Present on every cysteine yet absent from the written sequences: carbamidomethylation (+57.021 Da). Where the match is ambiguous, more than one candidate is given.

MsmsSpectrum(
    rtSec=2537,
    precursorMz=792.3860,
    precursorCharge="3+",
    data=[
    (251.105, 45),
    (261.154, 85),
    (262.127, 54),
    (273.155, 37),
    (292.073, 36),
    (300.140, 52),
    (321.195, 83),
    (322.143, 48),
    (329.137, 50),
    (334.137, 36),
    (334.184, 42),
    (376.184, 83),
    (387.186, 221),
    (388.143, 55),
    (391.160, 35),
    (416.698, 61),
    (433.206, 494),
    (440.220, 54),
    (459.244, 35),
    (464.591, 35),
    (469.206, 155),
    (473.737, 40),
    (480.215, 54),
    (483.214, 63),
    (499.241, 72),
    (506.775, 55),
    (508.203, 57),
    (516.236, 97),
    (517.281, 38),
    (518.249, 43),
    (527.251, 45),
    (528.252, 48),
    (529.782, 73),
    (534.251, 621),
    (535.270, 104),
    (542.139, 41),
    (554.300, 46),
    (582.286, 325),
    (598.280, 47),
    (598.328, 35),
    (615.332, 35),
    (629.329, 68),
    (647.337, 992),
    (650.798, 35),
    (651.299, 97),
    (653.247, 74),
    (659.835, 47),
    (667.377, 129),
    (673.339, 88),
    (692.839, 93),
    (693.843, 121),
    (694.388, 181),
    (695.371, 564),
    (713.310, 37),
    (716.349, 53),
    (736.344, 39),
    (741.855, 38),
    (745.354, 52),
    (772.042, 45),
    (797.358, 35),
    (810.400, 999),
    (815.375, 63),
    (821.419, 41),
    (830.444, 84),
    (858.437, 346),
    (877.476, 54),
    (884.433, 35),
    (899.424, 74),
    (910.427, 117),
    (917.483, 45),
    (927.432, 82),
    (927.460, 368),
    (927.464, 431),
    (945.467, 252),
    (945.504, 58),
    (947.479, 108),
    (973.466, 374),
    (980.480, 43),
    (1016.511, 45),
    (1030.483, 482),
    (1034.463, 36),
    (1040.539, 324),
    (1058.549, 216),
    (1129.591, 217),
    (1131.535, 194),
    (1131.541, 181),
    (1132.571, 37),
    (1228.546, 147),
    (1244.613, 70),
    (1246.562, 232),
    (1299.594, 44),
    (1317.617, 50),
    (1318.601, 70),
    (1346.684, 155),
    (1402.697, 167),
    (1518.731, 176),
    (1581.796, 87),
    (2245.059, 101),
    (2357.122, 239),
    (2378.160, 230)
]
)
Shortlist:
- LPQDQIYSLADTGYYLTGDGGK, high, 99%
Monoisotopic mass: 2374.1329 Da; Precursor mass error: +1.4 ppm; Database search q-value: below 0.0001; Protein match: Uncharacterized protein (CCNA_00594, A0A0H3C660); Protein positions: 97-118; Taxon: Caulobacter vibrioides; Neutral mass: 2374.136 Da; Order not fixed by the main ion series: L1-Q5, G20-K22
Matched peaks: y8+ (810.40), y7+ (647.34), y6+ (534.25), b6+ (695.37), y5+ (433.21), y10+ (1030.48), y9+ (973.47), b8-H2O+ (927.46), b7+ (858.44), b5+ (582.29), b9-H2O+ (1040.54), b8+ (945.47), y12+ (1246.56), SLAD internal (387.19), b10+ (1129.59), b9+ (1058.55), y11+ (1131.54), b13+ (1402.70), PQDQ internal (469.21), y12-H2O+ (1228.55), a6+ (667.38), y21-NH3+ (2245.06), y6-H2O+ (516.24), y3+ (261.15), a7+ (830.44), y4+ (376.18), b3-H2O+ (321.20), b11+ (1244.61), y7-H2O+ (629.33), YYL internal (440.22), PQDQIY internal (745.35), y13+ (1317.62), TGY internal (322.14), YS internal (251.11), y13-H2O+ (1299.59), y13-NH3++ (650.80)

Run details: The biological source of the sample is Caulobacter vibrioides NA1000. The sample: strain: NA1000; material: whole cells. Digest: trypsin. The spectra were recorded on timsTOF Pro.